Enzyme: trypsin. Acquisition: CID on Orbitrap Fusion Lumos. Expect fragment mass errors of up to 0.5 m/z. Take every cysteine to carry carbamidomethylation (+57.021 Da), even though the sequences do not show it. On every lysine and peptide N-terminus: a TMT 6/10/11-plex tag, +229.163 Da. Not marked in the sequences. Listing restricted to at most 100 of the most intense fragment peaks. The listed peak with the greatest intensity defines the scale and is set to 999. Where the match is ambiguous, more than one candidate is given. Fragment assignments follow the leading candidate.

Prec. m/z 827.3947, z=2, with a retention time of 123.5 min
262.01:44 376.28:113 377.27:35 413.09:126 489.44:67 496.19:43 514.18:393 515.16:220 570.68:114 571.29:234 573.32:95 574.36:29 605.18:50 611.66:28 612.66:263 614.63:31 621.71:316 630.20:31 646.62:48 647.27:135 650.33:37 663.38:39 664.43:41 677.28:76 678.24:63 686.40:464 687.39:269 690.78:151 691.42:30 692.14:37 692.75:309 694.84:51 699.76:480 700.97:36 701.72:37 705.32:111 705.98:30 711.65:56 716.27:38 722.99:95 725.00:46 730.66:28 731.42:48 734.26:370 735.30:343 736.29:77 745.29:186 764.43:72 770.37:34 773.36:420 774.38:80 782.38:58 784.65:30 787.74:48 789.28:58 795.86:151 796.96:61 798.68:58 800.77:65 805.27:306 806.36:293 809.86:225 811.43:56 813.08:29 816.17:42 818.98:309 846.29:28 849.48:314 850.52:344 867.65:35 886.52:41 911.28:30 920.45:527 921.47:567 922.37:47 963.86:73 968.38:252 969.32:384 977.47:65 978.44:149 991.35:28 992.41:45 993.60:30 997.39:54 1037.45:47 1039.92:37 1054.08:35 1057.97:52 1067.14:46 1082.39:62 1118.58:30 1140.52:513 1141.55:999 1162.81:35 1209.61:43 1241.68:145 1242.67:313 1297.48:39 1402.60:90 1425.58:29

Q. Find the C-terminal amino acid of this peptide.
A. Phenylalanine (F).

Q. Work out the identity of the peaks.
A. y3 413.09, y4-H2O 496.19, y4 514.18, b4 573.32, b4 M+1 574.36, y5 677.28, b5 686.40, b5 M+1 687.39, y6-H2O 716.27, y6 734.26, y7 805.27, b6 849.48, b7 920.45, y8 968.38, b8 977.47, b9 1140.52, y10 1209.61, b10 1241.68

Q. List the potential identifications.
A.
1. GASQIYAGYTCSF (confidence 0.99)

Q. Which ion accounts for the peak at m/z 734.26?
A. The peak at m/z 734.26 is assigned to y6, which represents the last 6 residues (GYTCSF), charge 1+.

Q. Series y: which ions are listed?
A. y3, y4, y5, y6, y7, y8 and y10.

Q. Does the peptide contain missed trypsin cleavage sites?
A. Zero.

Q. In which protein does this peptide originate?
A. Protein RCC2 (RCC2, Q9P258), residues 385 to 397.